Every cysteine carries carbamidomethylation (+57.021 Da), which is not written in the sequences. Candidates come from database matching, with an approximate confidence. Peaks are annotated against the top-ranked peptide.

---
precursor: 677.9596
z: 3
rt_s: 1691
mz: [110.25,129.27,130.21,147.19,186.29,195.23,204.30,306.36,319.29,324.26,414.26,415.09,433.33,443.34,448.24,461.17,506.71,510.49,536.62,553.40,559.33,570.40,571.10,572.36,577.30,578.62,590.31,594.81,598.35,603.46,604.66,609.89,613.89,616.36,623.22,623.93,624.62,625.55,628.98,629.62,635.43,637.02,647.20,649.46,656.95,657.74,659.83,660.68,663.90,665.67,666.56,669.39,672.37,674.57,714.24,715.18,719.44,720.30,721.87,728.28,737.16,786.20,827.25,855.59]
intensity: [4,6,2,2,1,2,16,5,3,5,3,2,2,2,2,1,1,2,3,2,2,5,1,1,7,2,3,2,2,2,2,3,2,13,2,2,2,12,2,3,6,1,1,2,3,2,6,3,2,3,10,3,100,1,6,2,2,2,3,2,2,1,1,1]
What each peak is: 147.19 (y1 +K) | 204.30 (y2 +G) | 319.29 (y3 +D) | 448.24 (y4 +E) | 577.30 (y5 +E) | 628.98 (y11(2+)) | 721.87 (y13(2+) +EG) | 616.36 (y16(3+) +HHE) | 324.26 (b3 +EGH) | 590.31 (b5 +HE) | 603.46 (b11(2+)) | 659.83 (b12(2+) +L) | 129.27 (y1-H2O) | 672.37 (parent-H2O(3+)) | 110.25 (imm H)
Proposed peptide: EGHHEEGGKEDLHEEDGK (confident)
Chemical formula: C82H122N26O35; Explained intensity: 58%; Cleavages seen: 11 of 17; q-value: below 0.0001; From protein: High mobility group nucleosome-binding domain-containing protein 5 (Hmgn5, Q9JL35)

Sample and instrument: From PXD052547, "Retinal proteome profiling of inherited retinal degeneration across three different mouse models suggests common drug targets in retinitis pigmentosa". Material from Mus musculus was analysed. Conditions of this sample: material: retina; genotype: RhoP23H/WT heterozygous; health: retinitis pigmentosa model (autosomal dominant). Protease for the digest: trypsin. Precursors were fragmented using HCD; instrument: Orbitrap Fusion Lumos. MS2 resolution: low (0.5 m/z tolerance).